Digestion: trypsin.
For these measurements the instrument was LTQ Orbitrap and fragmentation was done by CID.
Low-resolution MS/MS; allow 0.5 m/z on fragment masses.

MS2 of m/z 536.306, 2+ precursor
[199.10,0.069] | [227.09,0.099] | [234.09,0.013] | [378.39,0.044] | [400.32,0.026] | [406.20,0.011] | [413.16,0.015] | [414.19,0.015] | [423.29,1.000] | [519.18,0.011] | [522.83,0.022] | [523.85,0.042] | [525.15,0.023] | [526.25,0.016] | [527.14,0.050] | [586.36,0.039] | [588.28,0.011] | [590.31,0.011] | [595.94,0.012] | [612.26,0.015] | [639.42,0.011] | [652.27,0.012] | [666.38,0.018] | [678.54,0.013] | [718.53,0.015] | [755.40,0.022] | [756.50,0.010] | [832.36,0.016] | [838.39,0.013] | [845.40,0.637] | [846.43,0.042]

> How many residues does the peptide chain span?
It has 11 residues.

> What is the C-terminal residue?
Lysine (K)

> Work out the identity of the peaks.
199.10 [a2], 227.09 [b2], 234.09 [y2], 423.29 [y9 2+], 527.14 [precursor-H2O 2+], 666.38 [b7], 838.39 [b9], 845.40 [y9], 846.43 [y9 M+1]

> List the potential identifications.
LIPSAALGDSK, probability 0.99

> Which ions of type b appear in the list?
b2, b7 and b9.

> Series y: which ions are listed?
y2 and y9.